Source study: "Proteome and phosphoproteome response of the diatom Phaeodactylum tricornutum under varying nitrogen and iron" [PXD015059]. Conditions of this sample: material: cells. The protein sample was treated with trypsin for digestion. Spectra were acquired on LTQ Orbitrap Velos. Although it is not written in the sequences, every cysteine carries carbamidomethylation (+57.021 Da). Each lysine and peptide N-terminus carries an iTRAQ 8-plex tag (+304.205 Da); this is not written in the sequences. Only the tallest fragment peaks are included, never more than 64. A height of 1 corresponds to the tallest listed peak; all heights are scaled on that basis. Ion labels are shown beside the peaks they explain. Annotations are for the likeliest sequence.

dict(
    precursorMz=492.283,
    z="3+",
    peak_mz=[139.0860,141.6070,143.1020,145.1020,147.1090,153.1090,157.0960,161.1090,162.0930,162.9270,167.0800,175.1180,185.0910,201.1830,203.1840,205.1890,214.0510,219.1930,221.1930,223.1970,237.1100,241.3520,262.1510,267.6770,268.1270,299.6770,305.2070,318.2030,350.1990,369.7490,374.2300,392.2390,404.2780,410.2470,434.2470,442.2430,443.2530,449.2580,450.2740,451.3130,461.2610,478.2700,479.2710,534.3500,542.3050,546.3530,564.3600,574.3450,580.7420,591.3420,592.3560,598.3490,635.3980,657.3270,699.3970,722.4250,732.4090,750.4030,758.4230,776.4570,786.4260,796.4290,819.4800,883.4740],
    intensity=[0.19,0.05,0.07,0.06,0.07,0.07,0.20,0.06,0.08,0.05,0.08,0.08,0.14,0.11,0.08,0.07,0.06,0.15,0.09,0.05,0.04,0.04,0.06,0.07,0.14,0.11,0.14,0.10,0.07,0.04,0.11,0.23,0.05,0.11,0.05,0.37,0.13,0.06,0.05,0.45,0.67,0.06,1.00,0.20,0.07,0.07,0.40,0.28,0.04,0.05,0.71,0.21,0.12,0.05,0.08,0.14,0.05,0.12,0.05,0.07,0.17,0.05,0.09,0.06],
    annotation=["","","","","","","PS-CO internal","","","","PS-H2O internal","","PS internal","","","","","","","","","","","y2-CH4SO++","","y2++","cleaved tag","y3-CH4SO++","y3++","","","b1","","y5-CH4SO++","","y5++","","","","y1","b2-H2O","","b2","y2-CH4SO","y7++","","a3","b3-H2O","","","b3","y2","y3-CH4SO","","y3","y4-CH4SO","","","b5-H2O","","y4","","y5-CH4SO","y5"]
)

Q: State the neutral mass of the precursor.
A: Taking the proton mass 1.00728 off the m/z and then multiplying by 3 gives 1473.827 Da.

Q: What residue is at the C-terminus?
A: Lysine, written K.

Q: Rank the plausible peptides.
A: SSIPSTM(ox)K, very strong

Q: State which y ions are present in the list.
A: y1, y2, y3, y4, y5 and y7.

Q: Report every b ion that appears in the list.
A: b1, b2 and b3.